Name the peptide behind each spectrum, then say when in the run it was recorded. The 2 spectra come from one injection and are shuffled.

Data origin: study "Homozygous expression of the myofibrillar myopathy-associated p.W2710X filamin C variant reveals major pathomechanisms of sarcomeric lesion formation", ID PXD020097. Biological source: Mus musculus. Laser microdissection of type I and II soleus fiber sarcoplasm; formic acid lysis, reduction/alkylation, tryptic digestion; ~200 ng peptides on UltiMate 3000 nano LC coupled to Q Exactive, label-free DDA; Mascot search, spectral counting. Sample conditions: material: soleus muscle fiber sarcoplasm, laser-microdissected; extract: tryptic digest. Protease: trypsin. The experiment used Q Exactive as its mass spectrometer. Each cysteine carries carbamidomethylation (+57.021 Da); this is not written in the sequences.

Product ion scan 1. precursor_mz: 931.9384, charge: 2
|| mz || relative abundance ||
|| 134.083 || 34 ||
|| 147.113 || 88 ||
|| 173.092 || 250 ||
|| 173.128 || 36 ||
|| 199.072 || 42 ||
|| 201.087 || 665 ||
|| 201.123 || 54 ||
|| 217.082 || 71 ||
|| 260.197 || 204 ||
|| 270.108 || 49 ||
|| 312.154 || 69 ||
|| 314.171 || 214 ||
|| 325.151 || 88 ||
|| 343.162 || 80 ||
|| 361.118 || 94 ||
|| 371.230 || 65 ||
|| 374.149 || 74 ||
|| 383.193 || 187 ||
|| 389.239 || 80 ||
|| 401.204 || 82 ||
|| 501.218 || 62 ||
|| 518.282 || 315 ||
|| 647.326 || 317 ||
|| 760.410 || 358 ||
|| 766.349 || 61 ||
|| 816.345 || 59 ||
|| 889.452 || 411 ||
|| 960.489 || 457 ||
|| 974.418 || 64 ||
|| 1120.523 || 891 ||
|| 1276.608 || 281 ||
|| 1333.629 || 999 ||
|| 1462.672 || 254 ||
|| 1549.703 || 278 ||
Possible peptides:
1) AELSEGK(+27.99)CAELEEELK - 90%
Matched peaks: y1 = 147.113 | a2 = 173.092 | internal LS-CO = 173.128 | internal SE-H2O = 199.072 | b2 = 201.087 | internal LS = 201.123 | internal SE = 217.082 | y2 = 260.197 | b3 = 314.171 | internal EGK(+27.99)-H2O = 325.151 | internal EGK(+27.99) = 343.162 | internal CAE = 361.118 | y3-H2O = 371.230 | internal GK(+27.99)C = 374.149 | b4-H2O = 383.193 | y3 = 389.239 | b4 = 401.204 | internal ELEE = 501.218 | y4 = 518.282 | y5 = 647.326 | y6 = 760.410 | y13-H2O^2 = 766.349 | y7 = 889.452 | y8 = 960.489 | b9 = 974.418 | y9 = 1120.523 | y10 = 1276.608 | y11 = 1333.629 | y12 = 1462.672 | y13 = 1549.703
Eluted at 62.1 min

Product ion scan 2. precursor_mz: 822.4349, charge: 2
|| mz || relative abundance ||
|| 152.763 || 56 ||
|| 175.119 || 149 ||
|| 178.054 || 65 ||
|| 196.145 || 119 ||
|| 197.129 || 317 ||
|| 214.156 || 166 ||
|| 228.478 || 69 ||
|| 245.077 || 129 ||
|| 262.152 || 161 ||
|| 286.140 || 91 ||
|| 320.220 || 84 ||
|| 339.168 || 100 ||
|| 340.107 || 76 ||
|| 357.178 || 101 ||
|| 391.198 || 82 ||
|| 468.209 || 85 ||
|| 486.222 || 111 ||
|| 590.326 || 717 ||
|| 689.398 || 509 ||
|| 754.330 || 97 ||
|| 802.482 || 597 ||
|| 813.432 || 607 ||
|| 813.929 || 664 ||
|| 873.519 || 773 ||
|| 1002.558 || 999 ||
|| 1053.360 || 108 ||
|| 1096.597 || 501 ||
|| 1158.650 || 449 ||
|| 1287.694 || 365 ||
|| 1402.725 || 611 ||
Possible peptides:
1) QLDEK(+27.99)EALVSQLSR - 90%
Matched peaks: y1 = 175.119 | a2 = 214.156 | internal DE = 245.077 | y2 = 262.152 | internal EK(+27.99) = 286.140 | b3-H2O = 339.168 | b3 = 357.178 | b4-H2O = 468.209 | b4 = 486.222 | y5 = 590.326 | y6 = 689.398 | b6-NH3 = 754.330 | y7 = 802.482 | parent-H2O^2 = 813.432 | parent-NH3^2 = 813.929 | y8 = 873.519 | y9 = 1002.558 | y10 = 1158.650 | y11 = 1287.694 | y12 = 1402.725
Eluted at 72.6 min